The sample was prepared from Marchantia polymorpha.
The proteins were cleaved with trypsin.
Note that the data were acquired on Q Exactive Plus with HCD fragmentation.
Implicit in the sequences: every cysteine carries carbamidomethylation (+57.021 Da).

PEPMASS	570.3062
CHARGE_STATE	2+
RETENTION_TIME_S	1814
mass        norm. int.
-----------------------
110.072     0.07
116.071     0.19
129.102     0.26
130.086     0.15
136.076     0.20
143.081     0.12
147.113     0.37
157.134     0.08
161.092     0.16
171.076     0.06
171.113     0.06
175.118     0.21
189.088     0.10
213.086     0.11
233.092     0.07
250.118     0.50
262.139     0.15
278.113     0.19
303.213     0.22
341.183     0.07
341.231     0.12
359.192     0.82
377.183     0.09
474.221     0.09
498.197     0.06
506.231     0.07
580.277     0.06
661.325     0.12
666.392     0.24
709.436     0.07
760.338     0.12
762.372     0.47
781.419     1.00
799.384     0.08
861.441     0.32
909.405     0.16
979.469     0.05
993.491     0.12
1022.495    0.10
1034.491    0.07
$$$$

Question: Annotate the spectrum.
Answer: {"y1": 147.113, "y2": 262.139, "y3": 359.192, "y4": 474.221, "y7": 799.384, "b3": 341.231, "b6": 666.392, "b7": 781.419, "b9": 993.491, "y1-H2O": 129.102, "y1-NH3": 130.086, "y3-H2O": 341.183, "b8-NH3": 861.441, "a2": 157.134, "DP internal": 213.086}

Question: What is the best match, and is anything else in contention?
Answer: ALRPLDDPDK [0.99]